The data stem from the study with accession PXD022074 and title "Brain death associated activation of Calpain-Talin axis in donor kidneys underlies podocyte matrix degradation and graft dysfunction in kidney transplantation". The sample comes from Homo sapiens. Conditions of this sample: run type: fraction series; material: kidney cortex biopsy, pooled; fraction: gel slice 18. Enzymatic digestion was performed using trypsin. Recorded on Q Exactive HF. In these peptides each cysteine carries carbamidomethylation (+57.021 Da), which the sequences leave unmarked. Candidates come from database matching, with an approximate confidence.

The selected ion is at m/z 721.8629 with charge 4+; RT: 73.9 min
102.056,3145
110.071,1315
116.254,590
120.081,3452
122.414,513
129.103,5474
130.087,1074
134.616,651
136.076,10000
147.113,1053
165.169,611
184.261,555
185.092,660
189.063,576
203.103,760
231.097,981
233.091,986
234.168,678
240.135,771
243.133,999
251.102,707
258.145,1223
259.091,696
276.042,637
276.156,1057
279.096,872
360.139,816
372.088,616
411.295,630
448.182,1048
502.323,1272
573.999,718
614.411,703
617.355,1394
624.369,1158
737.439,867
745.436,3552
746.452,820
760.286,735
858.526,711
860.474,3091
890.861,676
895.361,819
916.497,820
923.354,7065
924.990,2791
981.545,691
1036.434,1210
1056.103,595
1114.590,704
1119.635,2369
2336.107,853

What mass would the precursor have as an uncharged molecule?
The expression (m/z − 1.00728) × 4 evaluates to 2883.422 Da.

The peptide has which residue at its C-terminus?
It is lysine (K).

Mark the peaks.
147.11: y1
276.16: y2
502.32: y4
617.36: y5
745.44: y6
858.53: y7
1119.64: y9
624.37: y10 2+
860.47: y14 2+
574.00: y14 3+
924.99: y15 2+
981.55: y16 2+
279.10: b2
360.14: b6 2+
923.35: b8
1036.43: b9
129.10: y1-H2O
130.09: y1-NH3
258.15: y2-H2O
916.50: y15-NH3 2+
251.10: a2
895.36: a8
203.10: internal-ET-CO
231.10: internal-ET
243.13: internal-IE
259.09: internal-EE
102.06: imm(E)
110.07: imm(H)
120.08: imm(F)
136.08: imm(Y)

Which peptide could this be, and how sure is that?
YDTDHSGFIETEELKNFLKDLLEK [99%]

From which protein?
Calbindin (CALB1, P05937), residues 110 to 133.

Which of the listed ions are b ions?
b2, b6, b8 and b9.

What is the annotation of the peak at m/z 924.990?
m/z 924.990 is due to y15 2+, that is, the last 15 residues (ETEELKNFLKDLLEK), charge 2+.

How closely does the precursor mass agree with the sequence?
m/z calculated: 721.8617. Resulting error: +1.6 ppm.